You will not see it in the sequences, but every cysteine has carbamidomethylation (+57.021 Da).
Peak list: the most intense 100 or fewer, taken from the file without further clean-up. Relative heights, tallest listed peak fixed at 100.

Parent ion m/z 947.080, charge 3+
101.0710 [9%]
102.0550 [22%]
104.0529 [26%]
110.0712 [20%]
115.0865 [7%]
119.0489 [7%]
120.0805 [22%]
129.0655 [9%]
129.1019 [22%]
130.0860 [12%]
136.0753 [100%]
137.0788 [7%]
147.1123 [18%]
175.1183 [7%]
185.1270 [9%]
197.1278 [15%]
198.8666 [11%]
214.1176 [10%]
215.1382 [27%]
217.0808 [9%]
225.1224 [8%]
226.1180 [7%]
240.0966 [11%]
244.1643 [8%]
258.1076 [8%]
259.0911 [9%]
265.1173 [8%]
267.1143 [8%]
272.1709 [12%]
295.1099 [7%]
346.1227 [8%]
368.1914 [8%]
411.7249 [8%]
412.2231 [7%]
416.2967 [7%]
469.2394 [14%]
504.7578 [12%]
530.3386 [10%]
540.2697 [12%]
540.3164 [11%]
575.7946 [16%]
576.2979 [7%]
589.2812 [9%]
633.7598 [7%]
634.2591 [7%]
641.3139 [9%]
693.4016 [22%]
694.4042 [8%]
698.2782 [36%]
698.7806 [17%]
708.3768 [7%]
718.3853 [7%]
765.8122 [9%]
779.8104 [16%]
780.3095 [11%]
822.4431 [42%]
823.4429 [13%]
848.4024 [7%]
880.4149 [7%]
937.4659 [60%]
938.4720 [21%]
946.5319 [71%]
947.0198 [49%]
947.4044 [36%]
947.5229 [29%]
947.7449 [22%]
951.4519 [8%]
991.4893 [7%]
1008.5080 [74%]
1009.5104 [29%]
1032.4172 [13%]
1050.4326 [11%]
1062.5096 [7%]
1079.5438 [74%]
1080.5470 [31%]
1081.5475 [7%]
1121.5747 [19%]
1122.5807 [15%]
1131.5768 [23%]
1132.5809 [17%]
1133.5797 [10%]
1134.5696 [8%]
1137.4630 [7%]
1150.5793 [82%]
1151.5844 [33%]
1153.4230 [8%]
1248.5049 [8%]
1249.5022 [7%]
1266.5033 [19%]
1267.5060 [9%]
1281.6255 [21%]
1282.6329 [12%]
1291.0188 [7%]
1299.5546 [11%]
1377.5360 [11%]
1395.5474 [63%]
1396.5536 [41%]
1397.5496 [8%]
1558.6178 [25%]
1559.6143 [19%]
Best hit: ELDDYREESEEYMAAADEYNRLK, high
Molecular formula: C120H179N31O47S
Calculated mass: 2838.2290 Da
Share of listed intensity explained: 69%
Observed mass: 2838.218 Da
Order not fixed by the main ion series: E1-E8, R21-L22
Interpreted peaks:
147.1123  y1
416.2967  y3
530.3386  y4
693.4016  y5
822.4431  y6
411.7249  y6^2
937.4659  y7
469.2394  y7^2
1008.5080  y8
504.7578  y8^2
1079.5438  y9
1150.5793  y10
575.7946  y10^2
1281.6255  y11
641.3139  y11^2
1050.4326  b8
1137.4630  b9
1266.5033  b10
633.7598  b10^2
1395.5474  b11
698.2782  b11^2
1558.6178  b12
779.8104  b12^2
129.1019  y1-18
130.0860  y1-17
991.4893  y8-17
1062.5096  y9-17
225.1224  b2-18
1032.4172  b8-18
1248.5049  b10-18
1377.5360  b11-18
102.0550  a1
215.1382  a2
214.1176  int. AAA
217.0808  int. ES
258.1076  int. AAD
259.0911  int. EE
267.1143  int. YM-28
295.1099  int. YM
346.1227  int. EES
104.0529  M immonium
136.0753  Y immonium
137.0788  Y immonium 13C
412.2231  y6^2 13C
576.2979  y10^2 13C
634.2591  b10^2 13C
694.4042  y5 13C
698.7806  b11^2 13C
780.3095  b12^2 13C
823.4429  y6 13C
938.4720  y7 13C
1009.5104  y8 13C
1080.5470  y9 13C
1081.5475  y9 13C2
1151.5844  y10 13C
1249.5022  b10-18 13C
1267.5060  b10 13C
1282.6329  y11 13C
1396.5536  b11 13C
1397.5496  b11 13C2
1559.6143  b12 13C

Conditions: This sample is of Homo sapiens origin. Recorded for this sample: strain: HEK293; material: cells; extract: total proteome; method: SILAC labelling; fraction: 08. Proteolysis: trypsin. The technique used to fragment the peptides was HCD.